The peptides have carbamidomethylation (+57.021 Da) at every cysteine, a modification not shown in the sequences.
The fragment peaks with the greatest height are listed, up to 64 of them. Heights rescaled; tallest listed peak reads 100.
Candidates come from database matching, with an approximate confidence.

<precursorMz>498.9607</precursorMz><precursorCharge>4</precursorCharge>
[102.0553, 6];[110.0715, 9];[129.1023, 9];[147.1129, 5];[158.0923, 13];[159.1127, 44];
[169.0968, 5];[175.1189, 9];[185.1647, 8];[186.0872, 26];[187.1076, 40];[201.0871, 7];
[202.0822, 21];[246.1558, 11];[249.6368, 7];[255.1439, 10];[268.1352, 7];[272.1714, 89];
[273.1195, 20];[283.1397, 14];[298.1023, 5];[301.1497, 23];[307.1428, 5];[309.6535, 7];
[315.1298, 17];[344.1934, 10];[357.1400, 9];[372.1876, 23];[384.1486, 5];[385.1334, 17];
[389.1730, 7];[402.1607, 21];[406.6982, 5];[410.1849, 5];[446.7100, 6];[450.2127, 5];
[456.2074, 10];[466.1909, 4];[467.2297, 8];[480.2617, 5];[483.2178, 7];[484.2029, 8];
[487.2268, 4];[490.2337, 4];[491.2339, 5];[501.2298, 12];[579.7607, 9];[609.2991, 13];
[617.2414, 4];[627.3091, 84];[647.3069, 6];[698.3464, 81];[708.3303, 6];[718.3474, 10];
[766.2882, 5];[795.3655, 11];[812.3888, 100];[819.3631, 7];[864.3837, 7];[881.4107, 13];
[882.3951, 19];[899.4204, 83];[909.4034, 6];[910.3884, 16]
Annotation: y1+ at 147.1129, y2+ at 307.1428, y4+ at 617.2414, b4+ at 487.2268, b10++ at 579.7607, y1-H2O+ at 129.1023, Imm-E at 102.0553
First choice: RSENKNEGQDAM(ox)M(ox)YCK
Conf.: 0.90
PTMs: oxidation on M12 and oxidation on M13; Elemental formula: C77H125N25O31S3; Monoisotopic mass: 1991.8135 Da; Precursor mass error: +0.1 ppm; Intensity explained: 4%; Cleavages seen: 5 of 15; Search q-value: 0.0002; Order taken from the database: R1-N4, K5-D10, A11-M12, M13-Y14

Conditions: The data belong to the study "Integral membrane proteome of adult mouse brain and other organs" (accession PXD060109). The sample was obtained from Mus musculus. Recorded for this sample: genotype: wild type; material: forebrain; extract: integral membrane fraction (carbonate-extracted); time: adult. The digestion used trypsin.